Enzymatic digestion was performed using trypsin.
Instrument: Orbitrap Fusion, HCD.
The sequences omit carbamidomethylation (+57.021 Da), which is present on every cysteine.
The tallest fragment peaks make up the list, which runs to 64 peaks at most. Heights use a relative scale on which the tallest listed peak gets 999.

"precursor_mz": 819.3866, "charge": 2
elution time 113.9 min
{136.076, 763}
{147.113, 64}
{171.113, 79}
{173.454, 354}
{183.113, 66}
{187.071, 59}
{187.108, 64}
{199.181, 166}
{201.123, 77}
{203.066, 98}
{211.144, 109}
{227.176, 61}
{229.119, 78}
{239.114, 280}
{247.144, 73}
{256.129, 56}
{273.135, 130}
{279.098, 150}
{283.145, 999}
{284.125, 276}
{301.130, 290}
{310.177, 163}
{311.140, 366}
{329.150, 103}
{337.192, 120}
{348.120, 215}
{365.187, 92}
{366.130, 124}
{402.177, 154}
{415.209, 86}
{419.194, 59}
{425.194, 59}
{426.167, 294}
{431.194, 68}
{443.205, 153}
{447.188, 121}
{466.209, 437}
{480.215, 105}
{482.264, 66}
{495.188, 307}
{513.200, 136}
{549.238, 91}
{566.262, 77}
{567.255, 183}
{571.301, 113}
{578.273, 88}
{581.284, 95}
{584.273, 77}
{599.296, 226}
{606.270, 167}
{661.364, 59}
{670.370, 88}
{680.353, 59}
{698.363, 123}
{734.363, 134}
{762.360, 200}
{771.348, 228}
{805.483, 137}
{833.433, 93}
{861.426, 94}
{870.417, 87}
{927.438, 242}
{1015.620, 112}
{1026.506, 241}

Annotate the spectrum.
329.150	y2 +YF
466.209	y3 +H
567.255	y4 +T
771.348	y6 +GF
870.417	y7 +V
927.438	y8 +G
1026.506	y9 +V
311.140	b2 +FY
426.167	b3 +D
513.200	b4 +S
495.188	b4-H2O
283.145	a2
187.108	internal SV
203.066	internal DS
239.114	internal TH
273.135	internal HY-CO
279.098	internal YD
301.130	internal HY
348.120	internal YDS-H2O
366.130	internal YDS
402.177	internal THY
443.205	internal GFTH
136.076	immonium Y

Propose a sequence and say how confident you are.
FYDSVVGVGFTHYF
Posterior probability: 0.99

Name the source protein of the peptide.
Outer membrane protein (HMPREF0397_1296, D5RDL1), residues 247 to 260.

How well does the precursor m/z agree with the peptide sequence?
A theoretical m/z of 819.3854 puts the error at +1.5 ppm.

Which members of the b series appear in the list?
b2, b3 and b4.